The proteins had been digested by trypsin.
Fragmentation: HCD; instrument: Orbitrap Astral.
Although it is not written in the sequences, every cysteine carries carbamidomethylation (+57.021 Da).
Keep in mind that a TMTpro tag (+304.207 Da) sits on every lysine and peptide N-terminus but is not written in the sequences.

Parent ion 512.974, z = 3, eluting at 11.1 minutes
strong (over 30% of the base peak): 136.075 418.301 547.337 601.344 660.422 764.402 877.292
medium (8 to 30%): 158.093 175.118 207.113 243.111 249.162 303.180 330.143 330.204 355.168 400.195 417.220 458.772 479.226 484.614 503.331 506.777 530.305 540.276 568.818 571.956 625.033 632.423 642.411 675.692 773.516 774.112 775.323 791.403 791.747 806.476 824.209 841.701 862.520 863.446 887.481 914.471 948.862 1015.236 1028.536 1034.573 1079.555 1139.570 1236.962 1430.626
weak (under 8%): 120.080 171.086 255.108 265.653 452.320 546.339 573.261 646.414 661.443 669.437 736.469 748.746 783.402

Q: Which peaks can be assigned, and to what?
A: y1 (175.12); y2 (303.18); y3 (417.22); y4 (530.31); y4^2 (265.65); y5 (601.34); y6 (764.40); b1 (418.30); b2 (547.34); b3 (660.42); b4 (773.52); y1-NH3 (158.09); y3-NH3 (400.20); b3-H2O (642.41); a3 (632.42); int(NQ) (243.11); Imm-Y (136.08)

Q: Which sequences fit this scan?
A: LEIIYAINQR, almost certain

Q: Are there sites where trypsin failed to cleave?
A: None present.

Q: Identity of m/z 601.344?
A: m/z 601.344 is identified as y5, representing the last 5 residues (AINQR), charge 1+.